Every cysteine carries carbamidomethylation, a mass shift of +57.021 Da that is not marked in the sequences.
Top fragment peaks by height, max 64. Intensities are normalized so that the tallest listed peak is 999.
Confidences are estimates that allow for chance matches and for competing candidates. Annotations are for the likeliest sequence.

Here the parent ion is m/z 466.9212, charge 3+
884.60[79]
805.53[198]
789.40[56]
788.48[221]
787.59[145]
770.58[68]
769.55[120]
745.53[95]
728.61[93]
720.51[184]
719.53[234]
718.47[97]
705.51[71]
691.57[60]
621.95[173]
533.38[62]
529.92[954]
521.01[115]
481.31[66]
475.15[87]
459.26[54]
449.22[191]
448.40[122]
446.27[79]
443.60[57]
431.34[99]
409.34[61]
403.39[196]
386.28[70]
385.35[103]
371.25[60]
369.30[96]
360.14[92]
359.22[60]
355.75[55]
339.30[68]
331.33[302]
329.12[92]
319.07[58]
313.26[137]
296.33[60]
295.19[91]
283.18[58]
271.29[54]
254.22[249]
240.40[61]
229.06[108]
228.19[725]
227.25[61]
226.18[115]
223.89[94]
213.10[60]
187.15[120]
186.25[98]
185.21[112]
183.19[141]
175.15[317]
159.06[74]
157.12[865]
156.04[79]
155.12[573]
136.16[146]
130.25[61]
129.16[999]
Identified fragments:
a2	129.16
y9^2+	529.92
b2	157.12
b3	228.19
y1	175.15
y2	331.33
y6	805.53
y6^2+	403.39
y11^2+	621.95
y2-H2O or a4	313.26
y3^2+	223.89
y3	446.27
y8^2+	481.31
b8	691.57
Putative IDs:
- GVALPGVPFDDRR, 0.99
PTMs: none | Elemental formula: C62H99N19O18 | Monoisotopic mass: 1397.7415 Da | Matched intensity: 49% | Bonds covered: 9 of 12 | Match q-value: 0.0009 | Species: Deinococcus radiodurans | Measured neutral mass: 1397.742 Da | Order not shown by the fragments: G1-V2, G6-V7, F9-D10

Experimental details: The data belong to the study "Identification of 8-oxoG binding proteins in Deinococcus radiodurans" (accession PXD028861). Sample source (organism): Deinococcus radiodurans R1 = ATCC 13939 = DSM 20539. The digesting enzyme was trypsin. Note that fragmentation was by HCD. The fragment scans are low resolution (about ±0.5 m/z).